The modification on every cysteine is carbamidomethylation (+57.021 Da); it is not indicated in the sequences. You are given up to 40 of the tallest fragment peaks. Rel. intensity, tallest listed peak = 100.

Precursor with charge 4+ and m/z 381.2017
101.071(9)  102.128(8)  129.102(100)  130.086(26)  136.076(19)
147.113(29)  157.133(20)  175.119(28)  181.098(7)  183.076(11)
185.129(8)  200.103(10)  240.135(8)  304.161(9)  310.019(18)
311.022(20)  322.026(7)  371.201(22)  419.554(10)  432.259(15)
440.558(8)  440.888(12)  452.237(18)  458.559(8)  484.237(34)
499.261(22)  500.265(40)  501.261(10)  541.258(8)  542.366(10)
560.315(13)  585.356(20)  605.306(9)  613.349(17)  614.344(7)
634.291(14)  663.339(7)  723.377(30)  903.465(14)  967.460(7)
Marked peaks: 101.071 immonium Q, 136.076 immonium Y, 157.133 a2, 175.119 y1, 185.129 b2, 304.161 y2, 371.201 int QKN, 432.259 y3, 452.237 y7-CH4SO 2+, 484.237 y7 2+, 541.258 y8 2+, 560.315 y4, 605.306 y9 2+, 723.377 y5, 903.465 y7-CH4SO, 967.460 y7
Possible sequences: {"LAQKNPM(ox)YQKER": 0.99}
Modifications: oxidation on M7
Calculated mass: 1520.7769 Da
Error: +0.5 ppm
Bond coverage: 9 of 11
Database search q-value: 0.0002
Source protein: Splicing factor, proline- and glutamine-rich (SFPQ, P23246)
Location: 463-474
Taxon: Homo sapiens

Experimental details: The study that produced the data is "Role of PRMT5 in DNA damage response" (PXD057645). The analysed material came from Homo sapiens. Recorded for this sample: treatment: untreated. The proteins had been digested by trypsin. MS/MS on Orbitrap Exploris 240, fragmentation by HCD.